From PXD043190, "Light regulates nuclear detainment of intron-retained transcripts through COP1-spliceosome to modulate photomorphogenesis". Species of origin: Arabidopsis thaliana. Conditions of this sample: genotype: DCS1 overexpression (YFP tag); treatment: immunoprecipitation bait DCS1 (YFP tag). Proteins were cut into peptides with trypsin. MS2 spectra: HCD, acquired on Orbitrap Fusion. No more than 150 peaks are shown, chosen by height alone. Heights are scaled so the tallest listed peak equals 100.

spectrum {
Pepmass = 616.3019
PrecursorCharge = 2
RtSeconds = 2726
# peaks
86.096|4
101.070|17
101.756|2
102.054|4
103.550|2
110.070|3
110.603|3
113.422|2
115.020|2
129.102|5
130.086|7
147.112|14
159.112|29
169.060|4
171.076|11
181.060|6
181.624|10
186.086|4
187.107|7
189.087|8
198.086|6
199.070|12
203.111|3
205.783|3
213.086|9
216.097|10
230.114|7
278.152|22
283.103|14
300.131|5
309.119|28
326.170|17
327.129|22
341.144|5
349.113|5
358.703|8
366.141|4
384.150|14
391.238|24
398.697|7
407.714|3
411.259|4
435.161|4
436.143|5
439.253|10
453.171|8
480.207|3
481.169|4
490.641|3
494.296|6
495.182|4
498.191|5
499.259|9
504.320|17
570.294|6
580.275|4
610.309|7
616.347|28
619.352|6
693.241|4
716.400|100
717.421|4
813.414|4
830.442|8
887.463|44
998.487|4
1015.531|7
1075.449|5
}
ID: ESQGNPDILMK [99%]
Elemental formula: C51H86N14O19S
Precursor mass error: -1.8 ppm
Matched intensity: 63%
Bond coverage: 9 of 10
From protein: SH3 domain-containing protein 2 (SH3P2, Q8VWF1)
Location: 179-189
Species: Arabidopsis thaliana
Measured neutral mass: 1230.589 Da
Residues the ladder does not order: E1-S2
Ion assignments: 716.40 [y6], 887.46 [y8], 391.24 [y3], 278.15 [y2], 327.13 [b3-H2O], 326.17 [PDI internal], 504.32 [y4], 101.07 [immonium Q], 147.11 [y1], 384.15 [b4-H2O], 199.07 [b2-H2O], 439.25 [PDIL internal], 216.10 [SQ internal], 499.26 [y9-H2O++], 213.09 [PD internal], 189.09 [a2], 830.44 [y7], 358.70 [y6++], 130.09 [y1-NH3], 1015.53 [y9], 198.09 [SQ-H2O internal], 570.29 [PDILM internal], 619.35 [y5], 498.19 [b5-H2O], 300.13 [QGN internal], 129.10 [y1-H2O], 998.49 [y9-NH3], 102.05 [a1], 86.10 [immonium L/I], 813.41 [y7-NH3], 186.09 [QG internal]